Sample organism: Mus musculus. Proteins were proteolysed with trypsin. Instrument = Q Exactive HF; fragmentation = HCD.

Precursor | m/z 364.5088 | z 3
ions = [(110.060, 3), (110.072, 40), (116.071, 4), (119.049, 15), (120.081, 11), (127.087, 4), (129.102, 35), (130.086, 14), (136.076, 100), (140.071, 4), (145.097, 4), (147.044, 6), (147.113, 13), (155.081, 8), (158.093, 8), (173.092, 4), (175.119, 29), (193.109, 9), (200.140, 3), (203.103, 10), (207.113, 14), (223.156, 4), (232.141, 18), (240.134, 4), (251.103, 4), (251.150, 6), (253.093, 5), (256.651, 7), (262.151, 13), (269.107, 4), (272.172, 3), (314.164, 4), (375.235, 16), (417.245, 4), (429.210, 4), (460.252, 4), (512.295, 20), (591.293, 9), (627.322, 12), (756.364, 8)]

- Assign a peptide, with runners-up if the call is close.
  YATEDHLSR
Match probability: 99%

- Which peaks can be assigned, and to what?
  175.119 = y1 +R, 262.151 = y2 +S, 375.235 = y3 +L, 512.295 = y4 +H, 256.651 = y4++, 627.322 = y5 +D, 314.164 = y5++, 756.364 = y6 +E, 429.210 = y7++ +T, 158.093 = y1-NH3, 207.113 = a2, 145.097 = AT-CO internal, 155.081 = AT-H2O internal, 173.092 = AT internal, 223.156 = HL-CO internal, 251.150 = HL internal, 253.093 = DH internal, 110.072 = imm H, 136.076 = imm Y

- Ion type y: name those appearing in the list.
  y1, y2, y3, y4, y5, y6 and y7.

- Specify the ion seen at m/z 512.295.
  The peak at m/z 512.295 is y4: the last 4 residues (HLSR), charge 1+.

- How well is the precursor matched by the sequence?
  Theory gives m/z 364.5087; the error is then +0.2 ppm.

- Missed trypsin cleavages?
  Zero missed sites.